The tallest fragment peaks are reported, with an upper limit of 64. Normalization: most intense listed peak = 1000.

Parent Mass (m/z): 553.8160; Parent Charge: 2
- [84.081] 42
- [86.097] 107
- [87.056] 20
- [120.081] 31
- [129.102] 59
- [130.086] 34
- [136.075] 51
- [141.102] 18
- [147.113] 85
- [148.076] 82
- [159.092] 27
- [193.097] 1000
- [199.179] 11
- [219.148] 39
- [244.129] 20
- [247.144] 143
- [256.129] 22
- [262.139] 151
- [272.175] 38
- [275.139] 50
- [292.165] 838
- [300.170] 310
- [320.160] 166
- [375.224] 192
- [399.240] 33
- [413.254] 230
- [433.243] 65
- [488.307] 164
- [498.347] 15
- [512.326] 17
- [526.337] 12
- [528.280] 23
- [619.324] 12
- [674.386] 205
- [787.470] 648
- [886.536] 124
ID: [Carbamidomethyl]-YVLWLIDK
Probability: 0.45
Also possible: [Carbamidomethyl]-YVLWIIDK (prob. 0.45)
Mass alone cannot separate the I and L versions.
Precursor neutral mass: 1105.617 Da
Peaks accounted for under the best match: {"84.081": "imm. K-NH3", "86.097": "imm. L/I", "129.102": "y1-H2O", "130.086": "y1-NH3", "136.075": "imm. Y", "147.113": "y1", "159.092": "imm. W", "193.097": "a1", "244.129": "y2-H2O", "262.139": "y2", "272.175": "internal-LW-CO", "292.165": "a2", "300.170": "internal-LW", "320.160": "b2", "375.224": "y3", "399.240": "internal-VLW", "413.254": "internal-LWL", "433.243": "b3", "488.307": "y4", "512.326": "internal-VLWL", "526.337": "internal-LWLI", "528.280": "internal-WLID", "619.324": "b4", "674.386": "y5", "787.470": "y6", "886.536": "y7"}

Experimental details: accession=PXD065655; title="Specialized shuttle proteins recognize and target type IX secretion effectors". The sample was taken from Flavobacterium johnsoniae. Experimental condition: strain: CJ1827 (streptomycin-resistant derivative of ATCC 17061); material: cell lysate; medium: Casitone Yeast Extract (CYE); extract: anti-GFP co-immunoprecipitation after DSSO cross-linking. For digestion, trypsin was used. MS/MS acquired on Q Exactive Plus. The peak lists were processed by MaxQuant, which moves fragments of known charge to their 1+ m/z.